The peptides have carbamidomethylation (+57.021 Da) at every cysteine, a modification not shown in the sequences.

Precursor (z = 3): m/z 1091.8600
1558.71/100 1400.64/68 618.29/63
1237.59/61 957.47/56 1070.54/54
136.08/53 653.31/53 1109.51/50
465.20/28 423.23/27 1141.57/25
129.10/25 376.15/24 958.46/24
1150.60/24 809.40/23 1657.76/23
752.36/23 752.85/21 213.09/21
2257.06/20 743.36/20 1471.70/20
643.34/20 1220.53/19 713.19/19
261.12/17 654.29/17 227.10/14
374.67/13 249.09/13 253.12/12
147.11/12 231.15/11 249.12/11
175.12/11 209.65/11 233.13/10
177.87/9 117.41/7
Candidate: PYKNDPEILAM[Oxidation]TNLVSAYQNNDITEFEK [0.99]
Formula: C144H221N35O50S
Precursor error: +1.1 ppm
Backbone bonds with an ion: 12 of 27
Organism: Homo sapiens
Observed mass: 3272.558 Da
Order not fixed by the main ion series: P1-Y2, K3-D5, P6-I8, A10-N13, S16-A17, Y18-Q19, N20-I23, T24-E25, F26-E27
Matched peaks:
1558.71/100[y13+] 1400.64/68[y11+] 618.29/63[b5+]
1237.59/61[?] 957.47/56[b8+] 1070.54/54[b9+]
136.08/53[immonium Y] 653.31/53[y5+] 1109.51/50[y9+]
465.20/28[?] 423.23/27[y3+] 1141.57/25[?]
129.10/25[y1-H2O+] 376.15/24[?] 958.46/24[?]
1150.60/24[?] 809.40/23[?] 1657.76/23[y14+]
752.36/23[b13++] 752.85/21[?] 213.09/21[int(DP)]
2257.06/20[?] 743.36/20[b13-H2O++] 1471.70/20[?]
643.34/20[?] 1220.53/19[y10-NH3+] 713.19/19[?]
261.12/17[b2+] 654.29/17[?] 227.10/14[int(PE)]
374.67/13[?] 249.09/13[int(M[Oxidation]T)] 253.12/12[?]
147.11/12[y1+] 231.15/11[?] 249.12/11[?]
175.12/11[?] 209.65/11[?] 233.13/10[a2+]
177.87/9[?] 117.41/7[?]

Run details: The sample analysed here came from Homo sapiens. Peptides were generated by digestion with trypsin. Fragmentation method: HCD.